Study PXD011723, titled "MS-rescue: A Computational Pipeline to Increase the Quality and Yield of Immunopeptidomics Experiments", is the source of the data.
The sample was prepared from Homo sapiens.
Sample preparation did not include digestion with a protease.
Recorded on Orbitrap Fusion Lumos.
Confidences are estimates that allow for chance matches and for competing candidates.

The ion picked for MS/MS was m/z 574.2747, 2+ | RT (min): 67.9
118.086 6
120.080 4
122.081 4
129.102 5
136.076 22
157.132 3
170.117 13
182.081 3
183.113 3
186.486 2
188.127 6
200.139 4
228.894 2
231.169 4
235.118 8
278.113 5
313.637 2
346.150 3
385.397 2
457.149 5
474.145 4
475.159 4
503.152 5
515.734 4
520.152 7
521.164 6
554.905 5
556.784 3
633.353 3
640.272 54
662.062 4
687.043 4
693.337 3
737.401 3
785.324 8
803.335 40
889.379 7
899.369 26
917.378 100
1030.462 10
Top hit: HPEEFYNLV 0.99
Formula: C54H74N12O16
Precursor error: +0.2 ppm
Cleavages seen: 5 of 8
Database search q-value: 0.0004
Source protein: Squalene synthase (FDFT1, P37268)
Residues: 9-17
Protein's organism: Homo sapiens
Order taken from the database: H1-P2, E3-F5
Peak labels: 118.086 -> y1, 120.080 -> imm F, 136.076 -> imm Y, 231.169 -> y2, 235.118 -> b2, 278.113 -> internal-YN, 346.150 -> b3-H2O, 515.734 -> b8 2+, 640.272 -> b5, 785.324 -> b6-H2O, 803.335 -> b6, 889.379 -> a7, 899.369 -> b7-H2O, 917.378 -> b7, 1030.462 -> b8